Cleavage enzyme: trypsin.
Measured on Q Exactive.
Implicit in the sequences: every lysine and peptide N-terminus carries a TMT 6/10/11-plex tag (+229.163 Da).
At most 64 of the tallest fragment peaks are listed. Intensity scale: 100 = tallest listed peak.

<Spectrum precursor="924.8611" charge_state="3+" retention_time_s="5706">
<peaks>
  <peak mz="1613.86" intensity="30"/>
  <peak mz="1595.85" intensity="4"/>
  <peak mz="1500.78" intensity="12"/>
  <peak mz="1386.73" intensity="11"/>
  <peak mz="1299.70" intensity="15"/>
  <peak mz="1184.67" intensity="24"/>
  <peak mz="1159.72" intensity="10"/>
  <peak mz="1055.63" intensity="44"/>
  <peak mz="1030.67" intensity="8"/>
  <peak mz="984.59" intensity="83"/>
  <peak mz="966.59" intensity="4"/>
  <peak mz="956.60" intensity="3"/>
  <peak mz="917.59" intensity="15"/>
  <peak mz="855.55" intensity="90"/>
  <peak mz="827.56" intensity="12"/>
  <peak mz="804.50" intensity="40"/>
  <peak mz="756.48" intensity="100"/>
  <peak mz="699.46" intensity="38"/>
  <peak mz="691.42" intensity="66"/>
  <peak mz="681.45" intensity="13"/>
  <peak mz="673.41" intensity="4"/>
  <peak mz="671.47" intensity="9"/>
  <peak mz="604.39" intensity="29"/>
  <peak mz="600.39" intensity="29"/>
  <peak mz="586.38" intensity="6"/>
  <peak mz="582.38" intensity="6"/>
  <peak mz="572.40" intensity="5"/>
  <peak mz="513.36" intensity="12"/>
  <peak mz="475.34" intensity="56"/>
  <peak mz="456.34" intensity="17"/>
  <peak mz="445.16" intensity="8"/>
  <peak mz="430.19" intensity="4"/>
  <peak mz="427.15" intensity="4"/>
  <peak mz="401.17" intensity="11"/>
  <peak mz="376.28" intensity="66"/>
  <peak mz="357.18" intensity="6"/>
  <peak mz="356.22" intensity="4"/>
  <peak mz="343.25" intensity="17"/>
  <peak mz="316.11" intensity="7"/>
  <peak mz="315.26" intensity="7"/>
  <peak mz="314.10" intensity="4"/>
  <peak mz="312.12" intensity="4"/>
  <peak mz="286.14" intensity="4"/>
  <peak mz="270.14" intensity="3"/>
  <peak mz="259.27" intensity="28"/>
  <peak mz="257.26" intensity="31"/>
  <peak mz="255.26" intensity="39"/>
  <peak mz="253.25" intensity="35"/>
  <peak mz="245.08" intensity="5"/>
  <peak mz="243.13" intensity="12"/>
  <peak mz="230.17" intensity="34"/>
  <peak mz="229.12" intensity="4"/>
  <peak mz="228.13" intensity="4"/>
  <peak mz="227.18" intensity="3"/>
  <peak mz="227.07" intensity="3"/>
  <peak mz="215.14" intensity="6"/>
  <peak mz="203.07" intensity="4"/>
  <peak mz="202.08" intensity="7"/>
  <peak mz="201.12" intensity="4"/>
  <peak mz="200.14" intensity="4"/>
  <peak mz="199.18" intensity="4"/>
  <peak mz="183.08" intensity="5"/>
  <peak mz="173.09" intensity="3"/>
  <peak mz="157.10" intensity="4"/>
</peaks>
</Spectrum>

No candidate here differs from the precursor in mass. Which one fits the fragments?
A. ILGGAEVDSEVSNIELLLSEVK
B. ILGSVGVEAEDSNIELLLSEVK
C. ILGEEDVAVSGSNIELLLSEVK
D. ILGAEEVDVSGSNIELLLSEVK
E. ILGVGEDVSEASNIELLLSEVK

B, peptide ILGSVGVEAEDSNIELLLSEVK. Matched ions (b and y): 15 for A, 22 for B, 15 for C, 15 for D and 15 for E.

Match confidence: 99%
Labelled peaks: internal VG (157.10); internal LL-CO (199.18); internal NI-CO (200.14); internal LS (201.12); internal SN (202.08); internal DS (203.07); internal IE-CO (215.14); internal ED-H2O (227.07); internal LL (227.18); internal NI (228.13); internal VE (229.12); cleaved tag (230.17); internal IE (243.13); internal ED (245.08); internal GVE (286.14); a1 (315.26); internal AED (316.11); b1 (343.25); internal IEL (356.22); internal NIE (357.18); y1 (376.28); internal DSNI (430.19); internal EAED (445.16); b2 (456.34); y2 (475.34); b3 (513.36); a4 (572.40); b4-H2O (582.38); y3-H2O (586.38); b4 (600.39); y3 (604.39); a5 (671.47); y4-H2O (673.41); b5-H2O (681.45); y4 (691.42); b5 (699.46); b6 (756.48); y5 (804.50); a7 (827.56); b7 (855.55); y6 (917.59); a8 (956.60); b8-H2O (966.59); b8 (984.59); y7 (1030.67); b9 (1055.63); y8 (1159.72); b10 (1184.67); b11 (1299.70); b12 (1386.73); b13 (1500.78); b14-H2O (1595.85); b14 (1613.86)